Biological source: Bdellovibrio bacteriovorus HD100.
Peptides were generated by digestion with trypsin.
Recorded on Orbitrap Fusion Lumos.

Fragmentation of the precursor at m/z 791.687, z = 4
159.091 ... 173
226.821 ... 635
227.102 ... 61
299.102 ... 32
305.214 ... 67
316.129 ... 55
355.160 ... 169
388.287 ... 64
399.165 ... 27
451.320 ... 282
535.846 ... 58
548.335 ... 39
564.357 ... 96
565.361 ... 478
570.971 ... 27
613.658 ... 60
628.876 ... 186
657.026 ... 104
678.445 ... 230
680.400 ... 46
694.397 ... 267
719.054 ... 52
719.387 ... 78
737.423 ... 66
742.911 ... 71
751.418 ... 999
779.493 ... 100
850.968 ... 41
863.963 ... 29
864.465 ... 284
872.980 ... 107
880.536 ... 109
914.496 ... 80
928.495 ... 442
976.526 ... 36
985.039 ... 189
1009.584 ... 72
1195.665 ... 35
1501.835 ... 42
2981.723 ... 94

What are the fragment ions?
451.320,y1
565.361,y2
678.445,y3
779.493,y4
880.536,y5
1009.584,y6
1195.665,y7
535.846,b4++
564.357,b5++
628.876,b6++
694.397,b7++
1501.835,b8
751.418,b8++
864.465,b10++
928.495,b11++
985.039,b12++
548.335,y2-NH3
742.911,b8-NH3++
976.526,b12-NH3++
227.102,internal PE
316.129,internal WE
355.160,internal PEQ
159.091,immonium W
305.214,cleaved tag

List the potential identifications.
[+304.2071]-YK[+304.2071]GLGEMNPEQLWETTLNK[+304.2071] (high, 99%)

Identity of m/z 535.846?
The m/z 535.846 peak is b4++, meaning the first 4 residues (YKGL), charge 2+.

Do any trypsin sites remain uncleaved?
The enzyme failed to cut after K2, giving a count of 1.

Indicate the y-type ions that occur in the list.
y1, y2, y3, y4, y5, y6 and y7.